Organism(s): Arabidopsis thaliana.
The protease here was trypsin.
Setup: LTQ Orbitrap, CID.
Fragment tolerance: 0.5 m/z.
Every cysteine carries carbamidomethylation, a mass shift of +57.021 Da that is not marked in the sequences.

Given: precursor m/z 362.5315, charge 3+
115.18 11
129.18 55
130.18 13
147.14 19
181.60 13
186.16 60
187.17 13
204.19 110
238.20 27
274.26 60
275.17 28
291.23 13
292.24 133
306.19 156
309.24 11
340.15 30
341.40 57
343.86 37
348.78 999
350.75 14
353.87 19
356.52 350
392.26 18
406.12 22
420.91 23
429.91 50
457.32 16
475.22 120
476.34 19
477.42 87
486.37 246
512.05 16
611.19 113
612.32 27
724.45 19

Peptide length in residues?
Number of residues: 11.

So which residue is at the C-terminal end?
Lysine (K).

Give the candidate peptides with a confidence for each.
1. GGLHM[Oxidation]VLSAGK 98%

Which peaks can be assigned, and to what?
129.18 -> y(1)-18, 186.16 -> y(2)-18, 204.19 -> y(2), 238.20 -> y(5)^2+, 306.19 -> b(6)^2+, 343.86 -> y(10)^3+, 356.52 -> prec-18^3+, 406.12 -> b(8)^2+, 420.91 -> y(8)-18^2+, 429.91 -> y(8)^2+, 475.22 -> y(5), 476.34 -> y(5) isotope, 477.42 -> y(9)-18^2+, 486.37 -> y(9)^2+, 611.19 -> b(6), 612.32 -> b(6) isotope

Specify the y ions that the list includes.
y2, y5, y8, y9 and y10.

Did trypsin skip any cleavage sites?
No.